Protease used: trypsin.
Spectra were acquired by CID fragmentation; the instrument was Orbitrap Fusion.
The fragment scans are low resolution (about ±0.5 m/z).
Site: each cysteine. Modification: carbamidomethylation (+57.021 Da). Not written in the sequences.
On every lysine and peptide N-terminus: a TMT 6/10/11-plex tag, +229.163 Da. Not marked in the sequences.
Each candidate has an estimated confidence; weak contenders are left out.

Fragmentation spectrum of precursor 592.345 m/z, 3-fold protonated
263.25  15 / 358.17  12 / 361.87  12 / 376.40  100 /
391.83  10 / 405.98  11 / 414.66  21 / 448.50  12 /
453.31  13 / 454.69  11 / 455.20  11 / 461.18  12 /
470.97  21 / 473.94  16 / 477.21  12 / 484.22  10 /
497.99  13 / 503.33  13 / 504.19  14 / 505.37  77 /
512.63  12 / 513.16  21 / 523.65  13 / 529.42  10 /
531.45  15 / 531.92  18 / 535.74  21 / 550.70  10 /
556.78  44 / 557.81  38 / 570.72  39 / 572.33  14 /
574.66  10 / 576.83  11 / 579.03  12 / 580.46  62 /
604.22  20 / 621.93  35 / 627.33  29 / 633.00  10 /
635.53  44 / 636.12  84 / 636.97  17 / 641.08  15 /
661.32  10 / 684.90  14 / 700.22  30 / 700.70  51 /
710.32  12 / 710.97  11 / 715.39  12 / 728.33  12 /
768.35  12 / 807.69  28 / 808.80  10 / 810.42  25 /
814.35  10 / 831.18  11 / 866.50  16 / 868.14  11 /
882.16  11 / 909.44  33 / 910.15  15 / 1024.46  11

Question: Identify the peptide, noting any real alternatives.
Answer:
  QPLELVDM(ox)VEK (prob. 99%)

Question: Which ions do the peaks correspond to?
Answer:
| m/z | ion |
|---|---|
| 376.40 | y1 |
| 505.37 | y2 |
| 866.50 | y5 |
| 358.17 | b1 |
| 810.42 | b5 |
| 405.98 | b5++ |
| 909.44 | b6 |
| 1024.46 | b7 |
| 636.12 | b9++ |
| 700.70 | b10++ |
| 455.20 | b2 or b6++ |
| 604.22 | y3 or y8++ |